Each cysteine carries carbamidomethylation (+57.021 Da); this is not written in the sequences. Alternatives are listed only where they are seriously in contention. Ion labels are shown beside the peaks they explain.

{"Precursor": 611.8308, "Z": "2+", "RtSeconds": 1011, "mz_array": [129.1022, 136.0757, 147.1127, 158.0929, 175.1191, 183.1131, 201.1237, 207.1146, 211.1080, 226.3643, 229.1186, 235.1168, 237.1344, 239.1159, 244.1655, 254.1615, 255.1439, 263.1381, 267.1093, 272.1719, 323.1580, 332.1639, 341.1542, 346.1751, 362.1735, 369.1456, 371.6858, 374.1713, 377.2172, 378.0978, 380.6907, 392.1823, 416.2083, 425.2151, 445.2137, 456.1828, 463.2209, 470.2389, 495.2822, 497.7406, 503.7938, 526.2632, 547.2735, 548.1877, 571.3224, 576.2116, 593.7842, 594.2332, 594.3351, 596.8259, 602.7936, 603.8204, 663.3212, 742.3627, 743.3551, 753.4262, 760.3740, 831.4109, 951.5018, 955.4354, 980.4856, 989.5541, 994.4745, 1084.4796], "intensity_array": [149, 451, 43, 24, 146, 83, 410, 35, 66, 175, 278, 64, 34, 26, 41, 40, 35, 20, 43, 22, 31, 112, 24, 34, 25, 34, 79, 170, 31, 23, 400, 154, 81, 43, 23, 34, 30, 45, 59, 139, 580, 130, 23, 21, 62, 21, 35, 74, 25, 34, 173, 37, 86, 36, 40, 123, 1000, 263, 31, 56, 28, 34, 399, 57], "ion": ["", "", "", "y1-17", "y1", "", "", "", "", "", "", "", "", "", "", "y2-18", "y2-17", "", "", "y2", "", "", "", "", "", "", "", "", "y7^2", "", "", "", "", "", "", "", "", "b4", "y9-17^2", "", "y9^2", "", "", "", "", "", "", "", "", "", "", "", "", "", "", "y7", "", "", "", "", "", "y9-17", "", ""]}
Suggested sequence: SEPRPPISSPR, probable, 90%
PTMs: none | Chemical formula: C52H87N17O17 | Theoretical neutral mass: 1221.6466 Da | Backbone bonds with an ion: 4 of 10 | Measured neutral mass: 1221.647 Da | Residues whose order the peaks leave open: S1-E2, P3-R4, P5-S9

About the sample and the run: The sample analysed here came from Homo sapiens. Conditions of this sample: strain: MCF7; material: cells; extract: pan-14-3-3 immunoprecipitation. Digested with trypsin. Run on Orbitrap Exploris 480, fragmented with HCD.